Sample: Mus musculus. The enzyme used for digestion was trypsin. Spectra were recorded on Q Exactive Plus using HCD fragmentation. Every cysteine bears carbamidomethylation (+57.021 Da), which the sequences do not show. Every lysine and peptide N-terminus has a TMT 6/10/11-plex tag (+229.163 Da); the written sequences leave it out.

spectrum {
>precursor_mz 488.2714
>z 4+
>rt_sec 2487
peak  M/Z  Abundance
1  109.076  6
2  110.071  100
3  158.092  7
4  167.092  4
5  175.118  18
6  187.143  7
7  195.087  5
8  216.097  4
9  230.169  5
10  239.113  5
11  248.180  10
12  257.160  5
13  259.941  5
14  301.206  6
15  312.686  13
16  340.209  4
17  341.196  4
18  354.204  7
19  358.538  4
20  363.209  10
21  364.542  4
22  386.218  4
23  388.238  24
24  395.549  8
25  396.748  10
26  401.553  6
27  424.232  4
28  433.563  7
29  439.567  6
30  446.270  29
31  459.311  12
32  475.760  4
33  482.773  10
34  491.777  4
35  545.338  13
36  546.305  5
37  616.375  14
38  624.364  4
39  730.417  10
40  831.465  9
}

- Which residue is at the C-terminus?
  It is arginine (R).

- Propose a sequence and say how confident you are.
  * ASVHTLSGHTNAVATVR: 0.99

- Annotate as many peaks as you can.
  110.071 = imm(H), 446.270 = y4, 388.238 = b2, 175.118 = y1, 616.375 = y6, 312.686 = b4++, 545.338 = y5, 459.311 = a3, 482.773 = b8-H2O++, 730.417 = y7, 363.209 = b5++, 831.465 = y8, 158.092 = y1-NH3, 354.204 = b5-H2O++, 301.206 = b1, 230.169 = tag ion, 257.160 = y2-NH3, 195.087 = int GH, 239.113 = int HT, 475.760 = y9-H2O++, 624.364 = b4, 167.092 = int GH-CO, 491.777 = b8++, 216.097 = int TN

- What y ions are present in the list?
  y1, y4, y5, y6, y7 and y8.